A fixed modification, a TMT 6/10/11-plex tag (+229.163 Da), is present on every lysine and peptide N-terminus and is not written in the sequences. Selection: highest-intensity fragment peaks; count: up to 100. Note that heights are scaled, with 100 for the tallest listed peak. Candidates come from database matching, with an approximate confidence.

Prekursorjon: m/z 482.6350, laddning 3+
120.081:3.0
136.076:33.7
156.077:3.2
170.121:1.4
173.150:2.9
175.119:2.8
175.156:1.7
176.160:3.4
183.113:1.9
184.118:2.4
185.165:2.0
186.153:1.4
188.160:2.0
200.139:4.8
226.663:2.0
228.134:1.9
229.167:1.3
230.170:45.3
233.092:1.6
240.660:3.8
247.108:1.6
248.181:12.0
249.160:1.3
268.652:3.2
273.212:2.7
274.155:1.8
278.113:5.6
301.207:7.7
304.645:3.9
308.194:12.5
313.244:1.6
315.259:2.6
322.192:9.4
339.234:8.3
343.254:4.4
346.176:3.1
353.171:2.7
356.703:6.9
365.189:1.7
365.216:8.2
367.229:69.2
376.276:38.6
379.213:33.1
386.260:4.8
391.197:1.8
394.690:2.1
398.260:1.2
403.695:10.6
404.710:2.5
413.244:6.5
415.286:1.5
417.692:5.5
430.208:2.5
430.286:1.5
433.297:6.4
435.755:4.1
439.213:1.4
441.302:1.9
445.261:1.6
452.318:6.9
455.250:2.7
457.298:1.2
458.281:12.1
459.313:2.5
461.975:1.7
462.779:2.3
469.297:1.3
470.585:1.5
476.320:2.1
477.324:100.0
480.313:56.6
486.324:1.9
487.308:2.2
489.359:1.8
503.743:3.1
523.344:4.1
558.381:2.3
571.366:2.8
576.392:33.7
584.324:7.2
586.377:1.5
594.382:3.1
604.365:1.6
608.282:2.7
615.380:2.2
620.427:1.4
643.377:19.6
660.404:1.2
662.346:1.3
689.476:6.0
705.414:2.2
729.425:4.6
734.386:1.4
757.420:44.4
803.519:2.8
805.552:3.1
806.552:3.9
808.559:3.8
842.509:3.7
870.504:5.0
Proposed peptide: HIYNLVTK, probability 0.99
Modified residues: only the fixed ones
Molecular formula: C62[13C]8H114N14[15N]2O16
Calculated monoisotopic mass: 1444.8808 Da
Precursor mass error: +1.7 ppm
Explained intensity: 70%
Backbone bonds with an ion: 7 of 7
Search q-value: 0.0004
Annotation: 376.276 y1; 477.324 y2; 576.392 y3; 689.476 y4; 803.519 y5; 367.229 b1; 184.118 b1++; 480.313 b2; 240.660 b2++; 643.377 b3; 322.192 b3++; 757.420 b4; 379.213 b4++; 870.504 b5; 435.755 b5++; 459.313 y2-H2O; 558.381 y3-H2O; 339.234 a1; 452.318 a2; 615.380 a3; 729.425 a4; 842.509 a5; 200.139 int(NL-CO); 228.134 int(NL); 278.113 int(YN); 391.197 int(IYN); 136.076 Imm-Y; 230.170 whole tag

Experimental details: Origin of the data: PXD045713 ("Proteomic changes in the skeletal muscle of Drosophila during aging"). Species: Drosophila melanogaster. The sample: run type: fraction series; strain: w1118; material: thorax (skeletal muscle), male; mixed conditions: age 1 week and 8 weeks; fraction: 11. Peptides were generated by digestion with trypsin. Mass spectrometer: Orbitrap Fusion. Fragmentation method: HCD.